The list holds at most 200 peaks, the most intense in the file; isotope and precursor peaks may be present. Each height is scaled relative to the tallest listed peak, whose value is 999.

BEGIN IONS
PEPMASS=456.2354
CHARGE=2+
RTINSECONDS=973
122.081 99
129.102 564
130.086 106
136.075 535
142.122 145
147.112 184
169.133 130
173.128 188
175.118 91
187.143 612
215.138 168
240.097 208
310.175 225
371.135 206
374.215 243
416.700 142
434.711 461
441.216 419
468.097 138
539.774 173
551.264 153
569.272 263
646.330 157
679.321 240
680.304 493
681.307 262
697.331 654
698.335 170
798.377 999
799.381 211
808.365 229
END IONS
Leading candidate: LTQQMYK, probability 99%
Mods: none
Elemental formula: C40H66N10O12S
Error: -2.2 ppm
Intensity explained: 68%
Source protein: DNA-dependent ATPase (SS50377_15114, V6LWA5)
Location: 669-675
Protein's organism: Spironucleus salmonicida
Residues whose order the peaks leave open: none
Assigned peaks: 129.10 y_1-H2O; 130.09 y_1-NH3; 136.08 imm Y; 147.11 y_1; 187.14 a_2; 215.14 b_2; 310.18 y_2; 441.22 y_3; 551.26 y_4-H2O; 569.27 y_4; 680.30 y_5-NH3; 681.31 y_5-NH3 isotope; 697.33 y_5; 698.34 y_5 isotope; 798.38 y_6; 799.38 y_6 isotope

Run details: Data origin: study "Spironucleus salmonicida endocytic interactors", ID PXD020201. The material is from Spironucleus salmonicida. Recorded for this sample: extract: native anti-HA co-immunoprecipitation eluate. Proteins were cut into peptides with trypsin. Spectra from Orbitrap Fusion Lumos.